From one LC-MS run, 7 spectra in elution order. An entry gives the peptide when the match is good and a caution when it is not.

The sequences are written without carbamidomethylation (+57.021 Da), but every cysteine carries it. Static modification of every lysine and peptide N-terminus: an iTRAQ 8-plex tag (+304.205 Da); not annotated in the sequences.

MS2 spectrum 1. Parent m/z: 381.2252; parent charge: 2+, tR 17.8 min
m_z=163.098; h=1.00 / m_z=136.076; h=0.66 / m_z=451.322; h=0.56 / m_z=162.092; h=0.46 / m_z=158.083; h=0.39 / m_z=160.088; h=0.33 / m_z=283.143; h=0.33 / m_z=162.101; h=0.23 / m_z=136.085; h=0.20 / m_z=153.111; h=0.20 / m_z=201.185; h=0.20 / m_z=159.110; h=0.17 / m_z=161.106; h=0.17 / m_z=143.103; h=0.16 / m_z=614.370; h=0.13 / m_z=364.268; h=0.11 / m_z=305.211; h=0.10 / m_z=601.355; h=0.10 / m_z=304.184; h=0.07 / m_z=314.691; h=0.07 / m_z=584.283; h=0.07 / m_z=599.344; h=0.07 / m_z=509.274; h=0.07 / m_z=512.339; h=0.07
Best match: none found

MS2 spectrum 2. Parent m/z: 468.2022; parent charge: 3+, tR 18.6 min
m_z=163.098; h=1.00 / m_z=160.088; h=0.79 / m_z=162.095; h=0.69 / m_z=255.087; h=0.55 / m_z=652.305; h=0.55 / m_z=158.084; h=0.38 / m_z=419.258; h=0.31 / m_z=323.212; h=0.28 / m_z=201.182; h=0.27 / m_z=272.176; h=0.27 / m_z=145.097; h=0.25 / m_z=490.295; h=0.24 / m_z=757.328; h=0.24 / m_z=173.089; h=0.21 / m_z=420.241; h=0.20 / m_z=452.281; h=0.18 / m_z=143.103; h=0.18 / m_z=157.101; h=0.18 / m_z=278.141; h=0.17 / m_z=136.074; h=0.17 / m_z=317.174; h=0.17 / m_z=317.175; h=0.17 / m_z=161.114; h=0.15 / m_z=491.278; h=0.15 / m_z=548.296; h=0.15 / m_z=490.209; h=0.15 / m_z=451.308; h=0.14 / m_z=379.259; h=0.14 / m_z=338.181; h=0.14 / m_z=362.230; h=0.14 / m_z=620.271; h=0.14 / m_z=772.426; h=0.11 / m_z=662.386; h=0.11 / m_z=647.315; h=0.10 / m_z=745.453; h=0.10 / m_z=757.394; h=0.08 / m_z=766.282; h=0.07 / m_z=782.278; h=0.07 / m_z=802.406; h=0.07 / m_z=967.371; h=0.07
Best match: not identified

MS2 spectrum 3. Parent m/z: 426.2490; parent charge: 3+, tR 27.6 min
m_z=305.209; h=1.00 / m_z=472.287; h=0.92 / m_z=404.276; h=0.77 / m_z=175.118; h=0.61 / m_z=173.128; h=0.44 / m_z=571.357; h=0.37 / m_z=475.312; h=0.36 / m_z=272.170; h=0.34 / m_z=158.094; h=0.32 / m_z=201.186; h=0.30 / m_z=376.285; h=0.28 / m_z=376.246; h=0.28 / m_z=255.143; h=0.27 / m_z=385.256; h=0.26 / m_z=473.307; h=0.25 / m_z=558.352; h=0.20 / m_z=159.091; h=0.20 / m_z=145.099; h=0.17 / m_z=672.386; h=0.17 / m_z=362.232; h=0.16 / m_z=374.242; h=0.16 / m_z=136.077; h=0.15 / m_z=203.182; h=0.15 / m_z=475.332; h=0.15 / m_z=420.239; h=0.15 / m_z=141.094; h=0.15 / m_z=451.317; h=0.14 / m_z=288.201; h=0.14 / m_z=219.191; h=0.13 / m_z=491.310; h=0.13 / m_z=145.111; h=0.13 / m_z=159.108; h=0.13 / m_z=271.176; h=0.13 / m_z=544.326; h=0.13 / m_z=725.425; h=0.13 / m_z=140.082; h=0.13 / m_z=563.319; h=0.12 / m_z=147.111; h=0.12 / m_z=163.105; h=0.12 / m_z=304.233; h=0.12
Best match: VSLEQQLR [50%]
Fragment assignments: 175.118 = y1 | 271.176 = y2-NH3 | 288.201 = y2 | 305.209 = cleaved tag | 376.285 = a1 | 404.276 = b1 | 491.310 = b2

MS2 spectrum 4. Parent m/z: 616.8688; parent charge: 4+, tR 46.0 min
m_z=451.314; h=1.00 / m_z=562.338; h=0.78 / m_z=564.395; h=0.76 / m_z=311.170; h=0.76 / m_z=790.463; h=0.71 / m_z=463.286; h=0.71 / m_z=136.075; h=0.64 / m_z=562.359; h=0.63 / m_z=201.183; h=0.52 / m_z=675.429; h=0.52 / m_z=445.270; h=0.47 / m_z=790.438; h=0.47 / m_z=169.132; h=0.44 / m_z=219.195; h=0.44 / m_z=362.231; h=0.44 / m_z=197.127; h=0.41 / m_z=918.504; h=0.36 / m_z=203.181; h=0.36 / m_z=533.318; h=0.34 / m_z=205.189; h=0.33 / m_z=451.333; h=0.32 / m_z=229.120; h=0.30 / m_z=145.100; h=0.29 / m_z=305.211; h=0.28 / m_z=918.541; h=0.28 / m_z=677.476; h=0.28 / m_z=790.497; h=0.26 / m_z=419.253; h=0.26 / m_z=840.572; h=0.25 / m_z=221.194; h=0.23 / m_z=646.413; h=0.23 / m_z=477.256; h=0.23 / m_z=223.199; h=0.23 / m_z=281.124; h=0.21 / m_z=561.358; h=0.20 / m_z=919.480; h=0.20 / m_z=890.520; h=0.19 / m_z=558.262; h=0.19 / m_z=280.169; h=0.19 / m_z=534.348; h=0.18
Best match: GTVLDQVPVNPSLYLIK [98%]
Explained intensity: 55%
Fragment assignments: 136.075 = imm(Y) | 169.132 = internal-VP-CO | 197.127 = internal-VP | 305.211 = cleaved tag | 311.170 = internal-PVN | 362.231 = b1 | 445.270 = b2-H2O | 451.314 = y1 | 463.286 = b2 | 534.348 = a3 | 562.359 = b3 | 564.395 = y2 | 675.429 = b4 | 677.476 = y3 | 790.463 = b5 | 890.520 = a6 | 918.504 = b6

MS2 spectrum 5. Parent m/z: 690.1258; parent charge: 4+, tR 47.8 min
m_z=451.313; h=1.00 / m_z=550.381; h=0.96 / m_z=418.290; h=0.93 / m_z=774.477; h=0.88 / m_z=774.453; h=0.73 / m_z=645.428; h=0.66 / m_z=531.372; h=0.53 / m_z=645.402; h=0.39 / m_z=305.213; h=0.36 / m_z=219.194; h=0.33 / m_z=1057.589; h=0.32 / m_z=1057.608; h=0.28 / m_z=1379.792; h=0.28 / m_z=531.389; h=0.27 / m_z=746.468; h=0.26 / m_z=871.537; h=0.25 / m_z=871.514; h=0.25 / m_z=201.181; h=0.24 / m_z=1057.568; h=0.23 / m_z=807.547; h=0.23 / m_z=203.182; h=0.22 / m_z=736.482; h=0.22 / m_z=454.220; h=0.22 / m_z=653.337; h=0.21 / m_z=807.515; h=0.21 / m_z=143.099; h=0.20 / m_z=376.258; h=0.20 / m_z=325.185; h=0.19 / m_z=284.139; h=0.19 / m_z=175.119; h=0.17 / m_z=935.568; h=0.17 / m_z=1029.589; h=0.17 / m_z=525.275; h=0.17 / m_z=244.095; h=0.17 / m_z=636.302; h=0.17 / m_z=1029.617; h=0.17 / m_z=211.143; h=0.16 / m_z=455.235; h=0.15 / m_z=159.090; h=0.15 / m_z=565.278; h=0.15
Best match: ILNTEWDFEYKDSGK [50%]
Fragment assignments: 159.090 = imm(W) | 305.213 = cleaved tag | 418.290 = b1 | 451.313 = y1 | 531.389 = b2 | 645.428 = b3 | 746.468 = b4

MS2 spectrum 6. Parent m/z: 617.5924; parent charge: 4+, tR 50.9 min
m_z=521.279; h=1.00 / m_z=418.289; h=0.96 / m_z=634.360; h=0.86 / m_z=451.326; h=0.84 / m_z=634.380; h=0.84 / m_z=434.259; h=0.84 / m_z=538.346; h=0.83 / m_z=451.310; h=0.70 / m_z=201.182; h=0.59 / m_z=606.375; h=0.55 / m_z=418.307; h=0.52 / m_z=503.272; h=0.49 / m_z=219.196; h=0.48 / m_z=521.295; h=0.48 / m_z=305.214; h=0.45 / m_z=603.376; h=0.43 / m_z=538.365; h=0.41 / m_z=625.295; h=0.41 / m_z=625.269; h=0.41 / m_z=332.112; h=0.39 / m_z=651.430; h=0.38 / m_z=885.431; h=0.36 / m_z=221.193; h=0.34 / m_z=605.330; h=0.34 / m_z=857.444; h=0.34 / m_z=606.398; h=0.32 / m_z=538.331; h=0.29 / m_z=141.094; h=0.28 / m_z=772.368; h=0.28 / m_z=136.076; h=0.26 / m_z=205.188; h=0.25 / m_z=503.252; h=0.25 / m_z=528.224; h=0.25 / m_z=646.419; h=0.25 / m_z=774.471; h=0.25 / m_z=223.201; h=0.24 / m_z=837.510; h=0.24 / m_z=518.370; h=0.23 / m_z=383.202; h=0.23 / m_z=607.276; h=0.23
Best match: ERMM(ox)AMQKGLESK [20%] or ERM(ox)MAMQKGLESK [10%] or ERMMAM(ox)QKGLESK [5%]
The fragments leave the site open.
Fragment assignments, taking the likeliest candidate: 305.214 = cleaved tag | 434.259 = b1 | 451.326 = y1 | 538.346 = y2 | 837.510 = y5

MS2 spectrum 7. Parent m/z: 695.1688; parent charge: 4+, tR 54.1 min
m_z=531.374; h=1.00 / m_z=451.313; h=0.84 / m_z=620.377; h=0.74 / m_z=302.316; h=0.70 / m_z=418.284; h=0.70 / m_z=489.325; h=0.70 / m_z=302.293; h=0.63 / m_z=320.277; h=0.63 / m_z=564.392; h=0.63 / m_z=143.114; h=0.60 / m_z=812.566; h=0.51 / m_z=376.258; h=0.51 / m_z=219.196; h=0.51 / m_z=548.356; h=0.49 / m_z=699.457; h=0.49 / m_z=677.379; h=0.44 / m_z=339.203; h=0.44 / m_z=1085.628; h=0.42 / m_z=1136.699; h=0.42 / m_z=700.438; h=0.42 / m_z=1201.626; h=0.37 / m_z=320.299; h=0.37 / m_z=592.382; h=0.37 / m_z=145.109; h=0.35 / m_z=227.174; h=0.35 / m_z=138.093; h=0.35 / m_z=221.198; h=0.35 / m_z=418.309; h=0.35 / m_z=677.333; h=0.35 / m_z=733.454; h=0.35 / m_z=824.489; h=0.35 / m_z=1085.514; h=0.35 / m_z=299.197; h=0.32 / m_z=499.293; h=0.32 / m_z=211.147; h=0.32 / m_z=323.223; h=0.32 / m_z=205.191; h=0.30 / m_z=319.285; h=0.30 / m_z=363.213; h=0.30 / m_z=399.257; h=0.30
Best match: IIPAIATSTAAVSGLVALEMIK [90%]
Explained intensity: 24%
Fragment assignments: 418.284 = b1 | 451.313 = y1 | 531.374 = b2 | 564.392 = y2 | 699.457 = b4 | 812.566 = b5 | 824.489 = y4

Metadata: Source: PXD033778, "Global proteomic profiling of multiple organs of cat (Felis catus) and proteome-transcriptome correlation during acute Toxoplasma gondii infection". Source organism: Felis catus. Sample details: time: 7 days post-infection. Digest: trypsin. Instrument of acquisition: TripleTOF 5600.